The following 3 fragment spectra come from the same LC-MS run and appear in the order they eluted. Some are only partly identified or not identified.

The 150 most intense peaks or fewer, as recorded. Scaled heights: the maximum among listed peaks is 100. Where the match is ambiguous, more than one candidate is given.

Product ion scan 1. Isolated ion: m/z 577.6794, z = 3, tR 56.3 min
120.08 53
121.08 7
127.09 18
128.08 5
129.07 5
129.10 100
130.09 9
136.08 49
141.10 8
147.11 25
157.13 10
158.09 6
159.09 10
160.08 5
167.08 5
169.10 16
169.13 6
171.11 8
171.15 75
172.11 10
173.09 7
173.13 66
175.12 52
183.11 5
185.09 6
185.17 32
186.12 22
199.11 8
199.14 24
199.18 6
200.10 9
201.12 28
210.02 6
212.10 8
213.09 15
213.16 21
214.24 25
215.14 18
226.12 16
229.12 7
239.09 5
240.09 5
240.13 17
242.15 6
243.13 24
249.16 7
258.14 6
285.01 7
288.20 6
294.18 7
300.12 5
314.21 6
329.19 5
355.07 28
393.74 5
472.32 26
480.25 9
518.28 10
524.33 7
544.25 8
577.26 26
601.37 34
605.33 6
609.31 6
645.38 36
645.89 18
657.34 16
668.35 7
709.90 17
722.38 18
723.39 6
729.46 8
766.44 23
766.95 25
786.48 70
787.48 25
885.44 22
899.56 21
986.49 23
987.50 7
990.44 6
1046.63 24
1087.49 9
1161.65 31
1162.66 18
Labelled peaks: 175.12 (y1), 288.20 (y2), 472.32 (y4), 601.37 (y5), 729.46 (y6), 786.48 (y7), 393.74 (y7 2+), 899.56 (y8), 1046.63 (y9), 1161.65 (y10), 645.38 (y11 2+), 709.90 (y12 2+), 766.44 (y13 2+), 199.14 (b2), 158.09 (y1-NH3), 171.15 (a2), 120.08 (immonium F), 121.08 (immonium F isotope), 645.89 (y11 2+ isotope), 766.95 (y13 2+ isotope), 787.48 (y7 isotope), 1162.66 (y10 isotope)
Sequence: VVLEKDFIGKEALLR picked at isotope +1, 99%
Modifications: none; Protein match: Pyruvate dehydrogenase phosphatase regulatory subunit, mitochondrial (DPMN_179760, A0A9D4EHQ1)

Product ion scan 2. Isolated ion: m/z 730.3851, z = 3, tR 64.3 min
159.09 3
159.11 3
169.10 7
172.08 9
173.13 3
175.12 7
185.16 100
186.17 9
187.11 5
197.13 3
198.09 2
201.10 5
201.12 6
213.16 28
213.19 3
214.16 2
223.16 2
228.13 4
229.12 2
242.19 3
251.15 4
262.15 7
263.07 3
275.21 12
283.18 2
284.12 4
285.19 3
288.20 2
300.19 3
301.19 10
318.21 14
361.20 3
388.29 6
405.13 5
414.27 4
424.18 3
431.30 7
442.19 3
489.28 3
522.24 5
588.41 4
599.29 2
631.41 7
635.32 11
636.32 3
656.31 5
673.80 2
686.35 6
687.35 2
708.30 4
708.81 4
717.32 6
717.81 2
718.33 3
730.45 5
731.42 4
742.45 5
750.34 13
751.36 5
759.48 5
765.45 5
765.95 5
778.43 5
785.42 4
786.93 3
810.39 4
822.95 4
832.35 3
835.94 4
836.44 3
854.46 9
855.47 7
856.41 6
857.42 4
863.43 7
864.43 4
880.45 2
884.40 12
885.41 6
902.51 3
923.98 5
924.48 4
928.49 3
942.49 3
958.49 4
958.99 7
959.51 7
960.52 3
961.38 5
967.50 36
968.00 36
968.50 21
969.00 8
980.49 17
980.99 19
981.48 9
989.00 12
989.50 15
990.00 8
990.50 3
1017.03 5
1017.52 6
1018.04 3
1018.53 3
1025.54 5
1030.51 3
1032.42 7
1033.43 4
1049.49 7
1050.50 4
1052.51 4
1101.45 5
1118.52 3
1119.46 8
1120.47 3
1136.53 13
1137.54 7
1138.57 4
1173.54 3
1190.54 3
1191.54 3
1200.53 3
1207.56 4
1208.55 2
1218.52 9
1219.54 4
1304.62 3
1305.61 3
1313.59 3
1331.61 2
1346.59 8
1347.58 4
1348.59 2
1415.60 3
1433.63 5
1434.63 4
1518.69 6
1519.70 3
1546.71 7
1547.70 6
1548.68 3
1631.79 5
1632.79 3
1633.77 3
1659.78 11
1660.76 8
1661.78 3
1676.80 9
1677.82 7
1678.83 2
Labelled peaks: 318.21 (y2), 431.30 (y3), 631.41 (y5), 759.48 (y6), 786.93 (y14 2+), 989.00 (y18 2+), 213.16 (b2), 300.19 (b3), 1173.54 (b11), 1331.61 (b13), 301.19 (y2-NH3), 414.27 (y3-NH3), 742.45 (y6-NH3), 778.43 (y14-NH3 2+), 835.94 (y15-NH3 2+), 980.49 (y18-NH3 2+), 1313.59 (b13-H2O), 185.16 (a2), 405.13 (SSDD internal), 186.17 (a2 isotope), 214.16 (b2 isotope), 836.44 (y15-NH3 2+ isotope), 980.99 (y18-NH3 2+ isotope), 981.48 (y18-NH3 2+ 2nd isotope), 989.50 (y18 2+ isotope), 990.00 (y18 2+ 2nd isotope), 990.50 (y18 2+ 3rd isotope)
Sequence: LVSSDDVGRDEASVQSLLK(+43.01)K, 30% or LVSSDDVGRDEASVQSLLKK(+43.01), 5% or anything else, 65%
The peaks do not settle the modification site.

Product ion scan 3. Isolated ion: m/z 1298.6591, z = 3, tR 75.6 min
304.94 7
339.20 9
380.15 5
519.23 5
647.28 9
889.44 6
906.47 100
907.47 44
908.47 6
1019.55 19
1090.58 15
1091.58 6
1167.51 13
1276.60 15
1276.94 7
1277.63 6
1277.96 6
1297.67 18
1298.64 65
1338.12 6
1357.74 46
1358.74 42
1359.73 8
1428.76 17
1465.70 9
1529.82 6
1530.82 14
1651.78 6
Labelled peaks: 906.47 (y8), 1019.55 (y9), 1090.58 (y10), 1357.74 (y13), 1428.76 (y14), 1529.82 (y15), 889.44 (y8-NH3), 339.20 (APAV internal), 647.28 (PSGNYQ internal), 907.47 (y8 isotope), 908.47 (y8 2nd isotope), 1091.58 (y10 isotope), 1358.74 (y13 isotope), 1359.73 (y13 2nd isotope), 1530.82 (y15 isotope)
Sequence: IGIDC(+57.02)SC(+57.02)PIAANTYNLKETQLTAPAVAIPSGNYQIK picked at isotope +2, 35% or IGIDC(+57.02)SC(+57.02)PIAANTYN(+0.98)LKETQLTAPAVAIPSGNYQIK picked at isotope +1, 10% or IGIDC(+57.02)SC(+57.02)PIAAN(+0.98)TYNLKETQLTAPAVAIPSGNYQIK picked at isotope +1, 10% or anything else, 45%
Deamidation and a 13C precursor both add about 1 Da.

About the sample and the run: Origin (species): Dreissena polymorpha. The study looks for immune proteins of the zebra mussel Dreissena polymorpha by exposing pooled hemolymph ex vivo for 4 h to the protozoan Cryptosporidium parvum or to RNA poly I:C (a virus mimic), against unexposed controls. Hemocytes and plasma were analysed separately by label-free shotgun proteomics, with five replicates per condition and compartment. The proteins had been digested by trypsin. Source instrument: Q Exactive HF.